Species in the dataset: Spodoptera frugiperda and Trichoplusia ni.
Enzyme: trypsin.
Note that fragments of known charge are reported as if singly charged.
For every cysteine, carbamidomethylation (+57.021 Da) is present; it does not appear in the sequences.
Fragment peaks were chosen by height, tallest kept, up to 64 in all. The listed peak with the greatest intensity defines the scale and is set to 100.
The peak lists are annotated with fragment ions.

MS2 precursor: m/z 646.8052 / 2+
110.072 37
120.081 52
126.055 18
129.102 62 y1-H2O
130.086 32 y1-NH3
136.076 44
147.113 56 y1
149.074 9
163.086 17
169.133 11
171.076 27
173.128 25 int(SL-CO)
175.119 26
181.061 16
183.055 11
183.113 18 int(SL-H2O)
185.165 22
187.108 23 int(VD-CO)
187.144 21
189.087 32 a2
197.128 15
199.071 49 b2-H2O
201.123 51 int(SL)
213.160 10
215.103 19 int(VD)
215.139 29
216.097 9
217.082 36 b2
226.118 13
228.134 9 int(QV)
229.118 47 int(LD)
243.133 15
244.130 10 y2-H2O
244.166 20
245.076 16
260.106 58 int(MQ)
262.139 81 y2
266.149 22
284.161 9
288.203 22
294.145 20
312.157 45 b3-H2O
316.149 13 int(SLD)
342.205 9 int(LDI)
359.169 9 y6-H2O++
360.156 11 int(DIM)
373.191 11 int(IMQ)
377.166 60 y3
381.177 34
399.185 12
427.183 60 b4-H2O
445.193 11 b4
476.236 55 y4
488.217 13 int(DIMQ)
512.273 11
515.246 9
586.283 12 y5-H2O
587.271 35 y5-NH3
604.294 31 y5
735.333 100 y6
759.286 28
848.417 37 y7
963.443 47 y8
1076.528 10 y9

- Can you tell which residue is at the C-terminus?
  It is lysine (K).

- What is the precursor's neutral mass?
  1291.596 Da, which is the difference m/z − 1.00728 multiplied by 2.

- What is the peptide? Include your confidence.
  ESLDIMQVDDK, 0.99

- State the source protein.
  BAG domain-containing protein Samui isoform X2 (LOC118264804, A0A9R0CY41, Spodoptera frugiperda), residues 624 to 634 (not unique: other genes encoding it, 1).